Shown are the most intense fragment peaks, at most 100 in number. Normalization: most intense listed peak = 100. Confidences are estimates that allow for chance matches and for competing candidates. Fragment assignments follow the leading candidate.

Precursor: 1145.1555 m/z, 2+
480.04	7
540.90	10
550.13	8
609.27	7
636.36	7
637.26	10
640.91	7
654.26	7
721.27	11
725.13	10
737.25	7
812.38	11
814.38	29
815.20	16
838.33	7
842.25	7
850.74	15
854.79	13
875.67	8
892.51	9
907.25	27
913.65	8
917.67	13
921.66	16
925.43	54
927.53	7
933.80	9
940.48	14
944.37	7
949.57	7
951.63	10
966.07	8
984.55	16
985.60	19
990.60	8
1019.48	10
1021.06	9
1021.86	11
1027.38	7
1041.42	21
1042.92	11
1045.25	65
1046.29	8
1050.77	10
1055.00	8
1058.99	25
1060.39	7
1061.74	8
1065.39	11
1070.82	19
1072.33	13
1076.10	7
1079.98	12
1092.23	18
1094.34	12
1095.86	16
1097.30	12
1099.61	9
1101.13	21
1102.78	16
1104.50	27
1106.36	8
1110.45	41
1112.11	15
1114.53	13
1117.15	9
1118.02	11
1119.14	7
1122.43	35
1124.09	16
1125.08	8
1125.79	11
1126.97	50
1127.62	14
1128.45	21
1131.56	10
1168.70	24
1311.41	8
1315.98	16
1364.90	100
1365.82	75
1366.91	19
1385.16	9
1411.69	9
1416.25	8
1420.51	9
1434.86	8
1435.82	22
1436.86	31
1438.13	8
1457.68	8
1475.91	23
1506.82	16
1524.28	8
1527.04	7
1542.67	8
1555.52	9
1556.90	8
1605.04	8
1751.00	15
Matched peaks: 814.38 y8 | 927.53 y9 +L | 984.55 y10 +G | 1168.70 y12 +LA | 1364.90 y14 +PV | 1435.82 y15 +A | 1506.82 y16 +A | 1751.00 y18 +DE | 1045.25 y21++ +PQL | 654.26 b6 | 925.43 b9 +EAA | 1475.91 b15 | 609.27 y6-NH3 | 636.36 b6-H2O | 637.26 b6-NH3 | 1104.50 b11-NH3 | 1457.68 b15-H2O | 815.20 y8 13C | 1365.82 y14 13C
Match: LSPQLDEAAPVLAGLSTPIVVAK - 90%
PTMs: none; Formula: C104H177N25O32; Precursor mass error: -1.2 ppm; Share of listed intensity explained: 34%; Backbone bonds with an ion: 10 of 22; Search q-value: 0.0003

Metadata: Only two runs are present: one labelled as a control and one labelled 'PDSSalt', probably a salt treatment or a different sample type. Cleaved with trypsin. Peptide fragmentation: CID. Fragment m/z values are accurate only to about 0.5.